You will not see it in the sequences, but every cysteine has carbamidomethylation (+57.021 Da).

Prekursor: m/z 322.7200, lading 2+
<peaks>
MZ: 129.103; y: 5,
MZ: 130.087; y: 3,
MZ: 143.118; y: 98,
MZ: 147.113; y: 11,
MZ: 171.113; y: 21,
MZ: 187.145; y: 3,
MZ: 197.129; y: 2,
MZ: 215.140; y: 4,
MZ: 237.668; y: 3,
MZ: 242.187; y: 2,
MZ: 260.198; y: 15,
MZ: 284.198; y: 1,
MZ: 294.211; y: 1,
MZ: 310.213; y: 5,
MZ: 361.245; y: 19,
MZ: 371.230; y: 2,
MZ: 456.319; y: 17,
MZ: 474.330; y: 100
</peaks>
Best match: GILTLK [0.80]; or GLLTIK [0.10]
Neutral mass: 643.425 Da
Annotated peaks for the leading candidate: {"474.330": "y4", "143.118": "a2", "171.113": "b2", "361.245": "y3", "456.319": "y4-H2O", "260.198": "y2", "147.113": "y1", "129.103": "y1-H2O", "215.140": "internal-LT", "187.145": "internal-LT-CO", "130.087": "y1-NH3", "237.668": "y4 2+", "197.129": "internal-LT-H2O", "242.187": "y2-H2O", "284.198": "b3", "294.211": "y5 2+"}

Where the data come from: Species: Homo sapiens. Proteolysis: trypsin. Fragmentation mode: HCD.